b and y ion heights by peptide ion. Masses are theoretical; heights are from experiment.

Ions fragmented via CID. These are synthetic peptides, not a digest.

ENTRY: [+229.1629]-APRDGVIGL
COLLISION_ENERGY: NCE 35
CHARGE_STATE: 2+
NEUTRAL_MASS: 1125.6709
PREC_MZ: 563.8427
n	ProductMz	Intensity	Annotation
1	189.123	5	y2
2	301.207	19	b1
3	302.207	6	y3
4	335.198	100	b4^2
5	363.708	8	b5^2
6	398.260	1	b2
7	401.276	1	y4
8	413.743	15	y8^2
9	458.297	2	y5
10	469.785	34	b7^2
11	498.295	44	b8^2
12	554.361	28	b3
13	669.388	8	b4
14	726.410	1	b5
15	825.478	9	b6
16	826.478	39	y8
17	938.562	6	b7
18	995.584	2	b8

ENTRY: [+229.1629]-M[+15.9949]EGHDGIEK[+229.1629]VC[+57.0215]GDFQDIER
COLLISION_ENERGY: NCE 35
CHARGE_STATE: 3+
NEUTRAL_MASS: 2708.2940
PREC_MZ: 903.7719
n	ProductMz	Intensity	Annotation
1	417.246	21	y3
2	660.331	5	y5
3	736.384	11	b9^2
4	785.919	11	b10^2
5	798.406	21	y11^2
6	807.400	37	y6
7	815.356	26	b5
8	862.927	16	y12^2
9	872.377	63	b6
10	947.980	100	y14^2
11	951.958	37	b13^2
12	979.448	5	y8
13	1005.494	11	y15^2
14	1089.522	5	b15^2
15	1102.534	16	y17^2
16	1114.504	16	b8
17	1139.479	5	y9
18	1147.035	26	b16^2
19	1238.547	5	y10
20	1268.098	11	b18^2

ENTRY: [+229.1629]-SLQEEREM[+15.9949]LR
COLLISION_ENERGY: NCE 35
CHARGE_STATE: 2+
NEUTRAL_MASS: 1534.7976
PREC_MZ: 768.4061
n	ProductMz	Intensity	Annotation
1	430.286	11	b2
2	435.238	11	y3
3	486.769	6	b6^2
4	551.291	6	b7^2
5	558.345	17	b3
6	564.281	11	y4
7	610.309	11	y9^2
8	624.808	6	b8^2
9	681.350	28	b9^2
10	687.387	100	b4
11	720.382	61	y5
12	816.430	100	b5
13	849.425	33	y6
14	972.531	22	b6
15	1101.574	61	b7
16	1248.609	6	b8
17	1361.693	28	b9

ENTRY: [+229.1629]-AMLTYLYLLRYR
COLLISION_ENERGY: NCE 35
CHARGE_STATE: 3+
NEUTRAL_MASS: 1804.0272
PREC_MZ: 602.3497
n	ProductMz	Intensity	Annotation
1	175.119	14	y1
2	247.645	6	y3^2
3	301.207	14	b1
4	304.187	3	y4^2
5	338.182	22	y2
6	360.729	11	y5^2
7	432.248	19	b2
8	442.261	25	y6^2
9	494.283	56	y3
10	498.803	25	y7^2
11	545.332	100	b3
12	580.335	92	y8^2
13	607.367	14	y4
14	630.859	19	y9^2
15	646.380	58	b4
16	687.401	19	y10^2
17	720.452	31	y5
18	734.433	58	b10^2
19	752.921	19	y11^2
20	809.443	86	b5
21	815.965	58	b11^2
22	883.515	17	y6
23	922.527	58	b6
24	996.599	3	y7
25	1085.590	19	b7
26	1198.674	6	b8

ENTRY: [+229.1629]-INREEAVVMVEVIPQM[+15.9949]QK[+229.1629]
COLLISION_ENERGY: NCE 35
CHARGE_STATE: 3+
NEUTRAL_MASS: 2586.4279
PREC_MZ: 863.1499
n	ProductMz	Intensity	Annotation
1	376.276	5	y1
2	438.744	7	y5^2
3	495.286	1	y6^2
4	504.334	2	y2
5	521.298	2	b7^2
6	570.832	3	b8^2
7	636.353	8	b9^2
8	651.370	2	y3
9	685.887	8	b10^2
10	750.408	47	b11^2
11	779.428	2	y4
12	799.942	100	b12^2
13	823.465	1	y12^2
14	876.481	33	y5
15	989.565	6	y6
16	1041.589	2	b7
17	1042.558	3	b16^2
18	1088.634	2	y7
19	1106.587	1	b17^2
20	1140.657	2	b8
21	1217.676	3	y8
22	1711.961	2	b13

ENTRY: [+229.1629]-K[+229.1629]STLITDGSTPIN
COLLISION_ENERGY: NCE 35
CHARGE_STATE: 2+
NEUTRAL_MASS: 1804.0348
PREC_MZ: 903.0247
n	ProductMz	Intensity	Annotation
1	343.198	17	y3
2	444.245	4	y4
3	551.865	2	b6^2
4	587.428	4	b1
5	637.890	5	b8^2
6	681.406	16	b9^2
7	703.326	2	y7
8	731.930	89	b10^2
9	775.508	5	b3
10	780.456	9	b11^2
11	804.373	13	y8
12	836.998	100	b12^2
13	888.592	7	b4
14	1001.676	17	b5
15	1030.542	1	y10
16	1102.724	10	b6
17	1217.751	30	b7
18	1218.621	14	y12
19	1274.772	3	b8
20	1361.804	12	b9
21	1462.852	34	b10
22	1672.989	1	b12